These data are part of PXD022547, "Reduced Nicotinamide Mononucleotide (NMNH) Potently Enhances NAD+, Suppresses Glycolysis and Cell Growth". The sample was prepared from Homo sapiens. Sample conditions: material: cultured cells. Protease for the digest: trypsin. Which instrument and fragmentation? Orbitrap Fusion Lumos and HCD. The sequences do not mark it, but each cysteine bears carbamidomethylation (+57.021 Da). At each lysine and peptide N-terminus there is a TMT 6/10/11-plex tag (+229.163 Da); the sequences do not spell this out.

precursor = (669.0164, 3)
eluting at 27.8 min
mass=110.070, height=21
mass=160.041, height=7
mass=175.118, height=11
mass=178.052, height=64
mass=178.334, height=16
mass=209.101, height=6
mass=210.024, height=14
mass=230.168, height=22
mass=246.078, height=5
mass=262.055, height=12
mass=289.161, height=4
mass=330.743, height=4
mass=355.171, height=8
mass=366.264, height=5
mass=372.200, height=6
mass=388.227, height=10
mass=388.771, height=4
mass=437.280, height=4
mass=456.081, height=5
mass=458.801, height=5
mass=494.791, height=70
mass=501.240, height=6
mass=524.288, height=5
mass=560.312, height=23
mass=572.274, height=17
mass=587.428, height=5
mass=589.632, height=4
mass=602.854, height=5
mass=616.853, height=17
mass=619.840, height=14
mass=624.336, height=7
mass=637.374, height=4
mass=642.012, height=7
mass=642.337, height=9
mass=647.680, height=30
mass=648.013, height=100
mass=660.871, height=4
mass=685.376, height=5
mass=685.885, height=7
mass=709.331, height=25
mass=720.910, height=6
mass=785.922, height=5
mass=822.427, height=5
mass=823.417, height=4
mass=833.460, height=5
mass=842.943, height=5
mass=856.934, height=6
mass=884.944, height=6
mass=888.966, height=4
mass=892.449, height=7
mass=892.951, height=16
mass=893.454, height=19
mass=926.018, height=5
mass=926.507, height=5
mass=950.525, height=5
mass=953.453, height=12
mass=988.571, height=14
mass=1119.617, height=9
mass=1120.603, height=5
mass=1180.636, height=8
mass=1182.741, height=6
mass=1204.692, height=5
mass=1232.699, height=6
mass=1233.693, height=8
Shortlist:
1) KTANDMIHAENM[Oxidation]R (prob. 0.99)
Modified residues: oxidation on M12
Elemental formula: C77[13C]8H143N23[15N]2O26S2
Theoretical neutral mass: 2004.0287 Da
Precursor error: -0.6 ppm
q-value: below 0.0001
Protein match: Moesin (MSN, P26038)
Organism: Homo sapiens
Residues whose order the peaks leave open: T2-N4, A9-M12
Explained peaks: Imm-H = 110.070, y(1) = 175.118, cleaved tag = 230.168, b(4)(2+) = 437.280, b(5)(2+) = 494.791, y(4)-CH4SO = 501.240, b(6)(2+) = 560.312, y(5)-CH4SO = 572.274, b(1) = 587.428, b(7)(2+) = 616.853, p-CH4SO(3+) = 647.680, b(8)(2+) = 685.376, y(6)-CH4SO = 709.331, y(8)-CH4SO = 953.453, b(5) = 988.571, b(6) = 1119.617, b(7) = 1232.699, b(7) 13C = 1233.693